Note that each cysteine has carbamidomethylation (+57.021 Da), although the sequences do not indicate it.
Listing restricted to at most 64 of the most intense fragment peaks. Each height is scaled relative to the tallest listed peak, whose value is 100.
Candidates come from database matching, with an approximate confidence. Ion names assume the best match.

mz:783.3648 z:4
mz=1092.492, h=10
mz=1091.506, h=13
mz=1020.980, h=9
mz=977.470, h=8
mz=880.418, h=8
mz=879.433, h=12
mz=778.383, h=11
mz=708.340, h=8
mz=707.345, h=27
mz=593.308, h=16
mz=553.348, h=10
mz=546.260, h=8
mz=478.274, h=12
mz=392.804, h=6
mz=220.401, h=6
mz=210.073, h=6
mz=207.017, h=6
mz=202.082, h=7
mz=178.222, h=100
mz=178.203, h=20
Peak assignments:
- y4, 478.274
- y5, 593.308
- y6, 707.345
- y7, 778.383
- y8, 879.433
- y10, 1091.506
- y10(2+), 546.260
- b2, 202.082
What it could be:
  SNNVEM[Oxidation]DWVLK[GG]HTGPNSPDTANDGFVR: highly likely
Theoretical neutral mass: 3129.4210 Da; Intensity explained: 35%; Taxon: Homo sapiens; Neutral mass: 3129.430 Da

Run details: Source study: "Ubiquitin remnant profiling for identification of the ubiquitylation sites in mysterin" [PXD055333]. organism=Homo sapiens. Experimental condition: strain: HEK293T; material: cells; genotype: mysterin RING finger mutant (H4014N) overexpression; extract: K-ε-GG ubiquitin remnant peptide enrichment. Proteins were digested with trypsin. Fragmentation was carried out by HCD, with Orbitrap Fusion Lumos as the instrument.